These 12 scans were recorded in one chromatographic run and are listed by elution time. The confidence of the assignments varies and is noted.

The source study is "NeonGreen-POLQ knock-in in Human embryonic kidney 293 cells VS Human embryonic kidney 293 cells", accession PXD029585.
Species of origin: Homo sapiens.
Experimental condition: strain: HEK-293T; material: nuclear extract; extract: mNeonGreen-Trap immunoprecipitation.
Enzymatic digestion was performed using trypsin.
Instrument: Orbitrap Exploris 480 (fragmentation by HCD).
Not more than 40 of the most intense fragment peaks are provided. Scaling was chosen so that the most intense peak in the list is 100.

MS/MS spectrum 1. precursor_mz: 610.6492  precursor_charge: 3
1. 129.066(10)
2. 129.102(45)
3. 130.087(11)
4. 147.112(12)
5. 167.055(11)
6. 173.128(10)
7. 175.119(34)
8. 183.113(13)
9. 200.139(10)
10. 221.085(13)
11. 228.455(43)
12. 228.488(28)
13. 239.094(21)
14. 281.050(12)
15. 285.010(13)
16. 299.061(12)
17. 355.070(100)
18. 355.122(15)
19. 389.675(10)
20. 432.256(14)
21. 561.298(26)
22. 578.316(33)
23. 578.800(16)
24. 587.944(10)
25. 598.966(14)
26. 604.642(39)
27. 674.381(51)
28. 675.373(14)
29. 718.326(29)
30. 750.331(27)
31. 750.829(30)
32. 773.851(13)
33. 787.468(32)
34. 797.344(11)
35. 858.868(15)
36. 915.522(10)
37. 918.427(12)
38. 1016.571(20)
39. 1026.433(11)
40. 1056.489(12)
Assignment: QQDANKETQLLEKER
Posterior probability: 0.99
Chemical formula: C75H128N24O29 | Share of listed intensity explained: 29% | Organism: Homo sapiens
Peak labels: 175.119 -> y1, 432.256 -> y3, 561.298 -> y4, 674.381 -> y5, 787.468 -> y6, 915.522 -> y7, 1016.571 -> y8, 355.122 -> b3-NH3, 797.344 -> b7-NH3, 604.642 -> parent-H2O^3+

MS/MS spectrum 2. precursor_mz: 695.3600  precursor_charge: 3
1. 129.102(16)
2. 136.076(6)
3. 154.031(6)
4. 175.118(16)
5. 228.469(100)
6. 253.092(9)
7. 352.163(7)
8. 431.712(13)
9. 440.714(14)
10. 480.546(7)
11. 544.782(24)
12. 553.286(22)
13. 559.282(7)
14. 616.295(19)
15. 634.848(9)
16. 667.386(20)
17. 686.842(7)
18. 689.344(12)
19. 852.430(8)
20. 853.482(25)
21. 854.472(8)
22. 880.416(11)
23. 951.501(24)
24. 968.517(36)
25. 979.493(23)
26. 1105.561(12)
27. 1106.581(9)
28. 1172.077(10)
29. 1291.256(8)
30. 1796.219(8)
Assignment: LQEREHSVHDSVELHLR
Posterior probability: 0.90
Chemical formula: C88H142N30O29 | Share of listed intensity explained: 58% | Organism: Homo sapiens
Peak labels: 175.118 -> y1, 667.386 -> y5, 853.482 -> y7, 968.517 -> y8, 1105.561 -> y9, 553.286 -> y9^2+, 880.416 -> b7, 440.714 -> b7^2+, 979.493 -> b8, 616.295 -> b10^2+, 951.501 -> y8-NH3, 544.782 -> y9-NH3^2+, 431.712 -> b7-H2O^2+, 852.430 -> a7, 689.344 -> parent-H2O^3+, 253.092 -> HD internal

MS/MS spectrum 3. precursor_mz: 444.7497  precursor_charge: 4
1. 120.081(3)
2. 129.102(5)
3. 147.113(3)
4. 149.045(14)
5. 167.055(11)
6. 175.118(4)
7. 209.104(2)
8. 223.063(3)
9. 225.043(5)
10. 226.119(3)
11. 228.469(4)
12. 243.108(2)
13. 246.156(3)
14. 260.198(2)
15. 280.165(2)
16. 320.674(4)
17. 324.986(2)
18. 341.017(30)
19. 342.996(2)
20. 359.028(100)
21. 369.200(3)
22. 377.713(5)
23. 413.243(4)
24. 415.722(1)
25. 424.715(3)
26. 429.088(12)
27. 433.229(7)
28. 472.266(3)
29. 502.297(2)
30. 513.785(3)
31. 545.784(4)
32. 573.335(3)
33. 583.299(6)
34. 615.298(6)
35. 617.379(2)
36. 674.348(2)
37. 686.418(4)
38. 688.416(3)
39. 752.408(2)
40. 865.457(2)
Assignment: RKEEPPQPQLANGALK
Posterior probability: 0.90
Chemical formula: C77H130N24O24 | Share of listed intensity explained: 15% | Organism: Homo sapiens
Peak labels: 147.113 -> y1, 260.198 -> y2, 502.297 -> y5, 573.335 -> y6, 686.418 -> y7, 320.674 -> b5^2+, 369.200 -> b6^2+, 865.457 -> b7, 433.229 -> b7^2+, 545.784 -> b9^2+, 129.102 -> y1-H2O, 424.715 -> b7-NH3^2+

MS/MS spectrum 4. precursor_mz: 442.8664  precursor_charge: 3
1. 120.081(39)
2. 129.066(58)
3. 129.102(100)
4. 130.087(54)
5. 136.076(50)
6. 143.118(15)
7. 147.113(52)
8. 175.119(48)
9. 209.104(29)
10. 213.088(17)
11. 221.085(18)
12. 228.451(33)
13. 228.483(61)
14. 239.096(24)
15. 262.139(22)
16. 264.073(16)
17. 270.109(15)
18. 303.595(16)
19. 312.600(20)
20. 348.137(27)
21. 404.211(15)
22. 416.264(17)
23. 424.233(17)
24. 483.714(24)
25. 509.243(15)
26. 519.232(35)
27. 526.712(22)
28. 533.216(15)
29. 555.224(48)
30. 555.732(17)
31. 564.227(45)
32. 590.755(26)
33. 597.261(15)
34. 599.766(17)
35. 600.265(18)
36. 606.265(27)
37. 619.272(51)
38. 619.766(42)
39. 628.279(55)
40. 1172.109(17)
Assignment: QLSM[Oxidation]SSADSADAK
Posterior probability: 0.90
Chemical formula: C51H87N15O24S | Share of listed intensity explained: 25% | Organism: Homo sapiens
Peak labels: 147.113 -> y1, 404.211 -> y4, 606.265 -> y6, 599.766 -> y12^2+, 129.102 -> y1-H2O, 130.087 -> y1-NH3, 590.755 -> y12-H2O^2+, 600.265 -> y12^2+ iso1

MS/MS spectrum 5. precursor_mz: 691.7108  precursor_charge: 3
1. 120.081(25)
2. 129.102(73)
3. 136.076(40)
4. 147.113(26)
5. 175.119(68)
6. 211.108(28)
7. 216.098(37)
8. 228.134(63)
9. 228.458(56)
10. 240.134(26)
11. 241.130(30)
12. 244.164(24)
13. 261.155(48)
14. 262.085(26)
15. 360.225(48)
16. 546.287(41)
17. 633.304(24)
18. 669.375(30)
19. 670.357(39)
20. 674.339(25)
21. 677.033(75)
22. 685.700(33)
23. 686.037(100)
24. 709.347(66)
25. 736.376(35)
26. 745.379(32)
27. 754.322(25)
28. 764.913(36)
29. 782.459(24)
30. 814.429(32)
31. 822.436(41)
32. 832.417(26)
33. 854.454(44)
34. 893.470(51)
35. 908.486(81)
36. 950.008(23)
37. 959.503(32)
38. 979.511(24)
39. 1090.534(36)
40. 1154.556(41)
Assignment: TRSTVAESVSQQILRQNR
Posterior probability: 0.90
Chemical formula: C84H149N31O30 | Share of listed intensity explained: 30% | Organism: Homo sapiens
Peak labels: 175.119 -> y1, 764.913 -> y13^2+, 908.486 -> y16^2+, 745.379 -> b7, 832.417 -> b8, 950.008 -> b17^2+, 669.375 -> y5-NH3, 782.459 -> y6-NH3, 241.130 -> b2-NH3, 685.700 -> parent-H2O^3+, 686.037 -> parent-NH3^3+
Further peaks fit a co-eluting peptide: VQNM[Oxidation]ALYADVGGK, 2+, precursor 691.34. Ions: 147.113 -> y1, 228.134 -> b2, 261.155 -> y3, 360.225 -> y4, 546.287 -> y6, 709.347 -> y7, 822.436 -> y8, 893.470 -> y9, 1154.556 -> y11

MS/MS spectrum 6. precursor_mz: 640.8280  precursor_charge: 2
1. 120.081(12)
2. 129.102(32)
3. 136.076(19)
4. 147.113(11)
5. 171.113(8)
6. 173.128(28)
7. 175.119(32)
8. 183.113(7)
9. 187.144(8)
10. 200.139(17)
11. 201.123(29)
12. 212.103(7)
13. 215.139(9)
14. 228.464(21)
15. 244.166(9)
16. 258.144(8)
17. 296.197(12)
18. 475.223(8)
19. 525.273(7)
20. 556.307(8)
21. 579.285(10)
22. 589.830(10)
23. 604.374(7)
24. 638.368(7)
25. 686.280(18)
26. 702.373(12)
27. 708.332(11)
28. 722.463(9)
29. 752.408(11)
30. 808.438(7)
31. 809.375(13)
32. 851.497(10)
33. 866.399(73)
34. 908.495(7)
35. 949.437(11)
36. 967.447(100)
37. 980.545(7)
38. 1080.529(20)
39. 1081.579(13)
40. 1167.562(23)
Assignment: LSITGTEQFER
Posterior probability: 0.99
Chemical formula: C55H89N15O20 | Share of listed intensity explained: 62% | Organism: Homo sapiens
Peak labels: 175.119 -> y1, 579.285 -> y4, 708.332 -> y5, 809.375 -> y6, 866.399 -> y7, 967.447 -> y8, 1080.529 -> y9, 1167.562 -> y10, 201.123 -> b2, 702.373 -> b7, 949.437 -> y8-H2O, 475.223 -> y8-H2O^2+, 183.113 -> b2-H2O, 296.197 -> b3-H2O, 173.128 -> a2, 187.144 -> IT-CO internal, 215.139 -> IT internal, 120.081 -> imm(F)

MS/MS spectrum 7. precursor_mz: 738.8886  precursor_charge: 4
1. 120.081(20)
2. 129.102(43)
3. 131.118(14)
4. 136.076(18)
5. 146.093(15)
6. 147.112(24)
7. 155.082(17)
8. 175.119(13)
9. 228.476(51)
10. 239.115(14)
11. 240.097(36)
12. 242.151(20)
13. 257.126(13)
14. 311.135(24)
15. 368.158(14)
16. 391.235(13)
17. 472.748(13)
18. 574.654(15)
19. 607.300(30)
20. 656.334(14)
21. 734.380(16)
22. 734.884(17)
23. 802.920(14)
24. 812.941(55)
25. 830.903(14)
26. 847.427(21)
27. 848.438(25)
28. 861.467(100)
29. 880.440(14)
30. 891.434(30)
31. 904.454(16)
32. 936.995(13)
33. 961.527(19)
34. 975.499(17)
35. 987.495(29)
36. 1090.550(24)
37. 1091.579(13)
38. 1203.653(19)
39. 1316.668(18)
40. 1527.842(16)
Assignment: QQAGPGPSKGPPEPPPVQLELEDKDTLK
Posterior probability: 0.90
Chemical formula: C130H210N34O44 | Share of listed intensity explained: 68% | Organism: Homo sapiens
Peak labels: 147.112 -> y1, 848.438 -> y7, 961.527 -> y8, 1090.550 -> y9, 1203.653 -> y10, 1527.842 -> y13, 812.941 -> y14^2+, 861.467 -> y15^2+, 574.654 -> y15^3+, 257.126 -> b2, 129.102 -> y1-H2O, 472.748 -> y8-NH3^2+, 239.115 -> b2-H2O, 240.097 -> b2-NH3, 311.135 -> b3-NH3, 368.158 -> b4-NH3, 891.434 -> b10-NH3, 987.495 -> b11-H2O, 607.300 -> b13-H2O^2+, 802.920 -> b17-NH3^2+, 734.380 -> parent-H2O^4+, 155.082 -> GP internal, 242.151 -> QL internal, 391.235 -> PPPV internal

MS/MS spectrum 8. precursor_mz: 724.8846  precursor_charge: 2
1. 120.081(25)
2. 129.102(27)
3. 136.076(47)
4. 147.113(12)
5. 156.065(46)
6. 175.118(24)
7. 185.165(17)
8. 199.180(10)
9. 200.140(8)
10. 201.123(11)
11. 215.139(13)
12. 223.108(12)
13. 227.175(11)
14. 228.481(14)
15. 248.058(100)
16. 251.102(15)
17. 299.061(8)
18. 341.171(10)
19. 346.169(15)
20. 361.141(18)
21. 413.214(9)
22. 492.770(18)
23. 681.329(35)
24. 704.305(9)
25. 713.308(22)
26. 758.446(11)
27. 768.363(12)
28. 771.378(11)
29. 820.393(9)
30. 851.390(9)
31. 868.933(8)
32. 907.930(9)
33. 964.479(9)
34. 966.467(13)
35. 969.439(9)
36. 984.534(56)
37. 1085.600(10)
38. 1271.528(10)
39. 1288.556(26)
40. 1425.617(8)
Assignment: YSLTPEGLELAQK
Posterior probability: 0.90
Chemical formula: C65H105N15O22 | Share of listed intensity explained: 28% | Organism: Homo sapiens
Peak labels: 147.113 -> y1, 758.446 -> y7, 984.534 -> y9, 492.770 -> y9^2+, 251.102 -> b2, 129.102 -> y1-H2O, 346.169 -> b3-H2O, 223.108 -> a2, 136.076 -> imm(Y)

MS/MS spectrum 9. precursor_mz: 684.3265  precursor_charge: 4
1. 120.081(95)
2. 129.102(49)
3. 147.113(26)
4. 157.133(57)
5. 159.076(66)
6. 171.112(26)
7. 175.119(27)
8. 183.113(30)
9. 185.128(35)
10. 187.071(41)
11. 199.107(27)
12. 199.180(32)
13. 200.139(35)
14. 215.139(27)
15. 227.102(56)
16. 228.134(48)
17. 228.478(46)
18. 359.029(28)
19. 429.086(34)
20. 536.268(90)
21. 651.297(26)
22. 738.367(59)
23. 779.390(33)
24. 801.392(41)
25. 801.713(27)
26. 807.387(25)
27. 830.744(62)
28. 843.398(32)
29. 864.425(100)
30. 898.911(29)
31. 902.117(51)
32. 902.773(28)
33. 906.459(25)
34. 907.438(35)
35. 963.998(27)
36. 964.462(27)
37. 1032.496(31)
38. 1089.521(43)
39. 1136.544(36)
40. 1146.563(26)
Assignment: GHKLTDSEDEFPEITEEMEKEIK
Posterior probability: 0.60
Peak labels: 147.113 -> y1, 906.459 -> y7, 1136.544 -> y9, 738.367 -> y12^2+, 129.102 -> y1-H2O, 120.081 -> imm(F)

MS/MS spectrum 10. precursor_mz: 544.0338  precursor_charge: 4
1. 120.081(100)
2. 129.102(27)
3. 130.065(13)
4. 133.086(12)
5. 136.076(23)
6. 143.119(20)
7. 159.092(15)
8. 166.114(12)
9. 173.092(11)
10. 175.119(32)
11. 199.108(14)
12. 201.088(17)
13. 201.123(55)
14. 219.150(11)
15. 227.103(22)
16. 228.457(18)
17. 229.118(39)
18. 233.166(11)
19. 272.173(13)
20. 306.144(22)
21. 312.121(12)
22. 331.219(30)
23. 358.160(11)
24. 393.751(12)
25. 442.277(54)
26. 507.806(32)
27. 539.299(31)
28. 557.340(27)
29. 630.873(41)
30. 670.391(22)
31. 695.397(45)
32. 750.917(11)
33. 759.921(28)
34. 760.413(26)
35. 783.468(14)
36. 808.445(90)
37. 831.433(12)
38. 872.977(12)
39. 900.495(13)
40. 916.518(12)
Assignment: VEEAEPEEFVVEKVLDRR
Posterior probability: 0.99
Chemical formula: C95H153N25O33 | Share of listed intensity explained: 65% | Organism: Homo sapiens
Peak labels: 175.119 -> y1, 331.219 -> y2, 166.114 -> y2^2+, 393.751 -> y6^2+, 507.806 -> y8^2+, 557.340 -> y9^2+, 630.873 -> y10^2+, 695.397 -> y11^2+, 759.921 -> y12^2+, 808.445 -> y13^2+, 539.299 -> y13^3+, 229.118 -> b2, 358.160 -> b3, 750.917 -> y12-H2O^2+, 201.123 -> a2, 173.092 -> EA-CO internal, 199.108 -> EP-CO internal, 201.088 -> EA internal, 227.103 -> EP internal, 120.081 -> imm(F)

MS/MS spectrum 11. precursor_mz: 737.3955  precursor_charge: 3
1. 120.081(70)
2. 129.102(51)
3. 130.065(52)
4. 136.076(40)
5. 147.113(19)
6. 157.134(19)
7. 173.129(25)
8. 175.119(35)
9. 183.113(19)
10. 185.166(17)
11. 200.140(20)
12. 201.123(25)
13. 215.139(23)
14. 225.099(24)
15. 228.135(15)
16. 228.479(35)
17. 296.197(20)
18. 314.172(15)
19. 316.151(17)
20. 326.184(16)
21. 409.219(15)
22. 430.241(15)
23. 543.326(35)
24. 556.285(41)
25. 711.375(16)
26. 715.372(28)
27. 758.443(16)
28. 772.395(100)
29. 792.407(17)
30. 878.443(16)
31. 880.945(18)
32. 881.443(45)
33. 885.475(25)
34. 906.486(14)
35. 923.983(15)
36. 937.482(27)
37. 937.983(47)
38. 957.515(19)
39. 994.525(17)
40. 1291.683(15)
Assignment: LSLAEIYEQEYIKLNQQK
Posterior probability: 0.90
Chemical formula: C100H160N24O32 | Share of listed intensity explained: 22% | Organism: Homo sapiens
Peak labels: 147.113 -> y1, 758.443 -> y6, 1291.683 -> y10, 792.407 -> y12^2+, 201.123 -> b2, 129.102 -> y1-H2O, 183.113 -> b2-H2O, 296.197 -> b3-H2O, 173.129 -> a2, 136.076 -> imm(Y)

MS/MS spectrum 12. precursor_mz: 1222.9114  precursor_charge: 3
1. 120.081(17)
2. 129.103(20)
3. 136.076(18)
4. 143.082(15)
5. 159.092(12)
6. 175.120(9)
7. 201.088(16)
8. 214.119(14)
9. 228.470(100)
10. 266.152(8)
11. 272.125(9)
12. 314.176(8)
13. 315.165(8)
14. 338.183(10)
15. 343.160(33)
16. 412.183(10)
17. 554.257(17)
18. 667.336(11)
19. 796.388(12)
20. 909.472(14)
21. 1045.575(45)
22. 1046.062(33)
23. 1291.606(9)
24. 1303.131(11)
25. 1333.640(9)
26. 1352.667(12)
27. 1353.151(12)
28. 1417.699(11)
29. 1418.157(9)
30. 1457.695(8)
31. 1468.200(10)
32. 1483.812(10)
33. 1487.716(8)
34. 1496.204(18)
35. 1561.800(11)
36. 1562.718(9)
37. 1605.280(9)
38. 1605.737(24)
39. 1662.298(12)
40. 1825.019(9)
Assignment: AAAEISMGTEVSEEDICNILHLCTQVIEISEYR
Posterior probability: 0.90
Chemical formula: C155H252N40O56S3 | Share of listed intensity explained: 29% | Organism: Homo sapiens
Peak labels: 175.120 -> y1, 338.183 -> y2, 554.257 -> y4, 667.336 -> y5, 796.388 -> y6, 909.472 -> y7, 1418.157 -> y24^2+, 1562.718 -> y27^2+, 143.082 -> b2, 214.119 -> b3, 343.160 -> b4, 315.165 -> a4, 272.125 -> AAE internal, 136.076 -> imm(Y)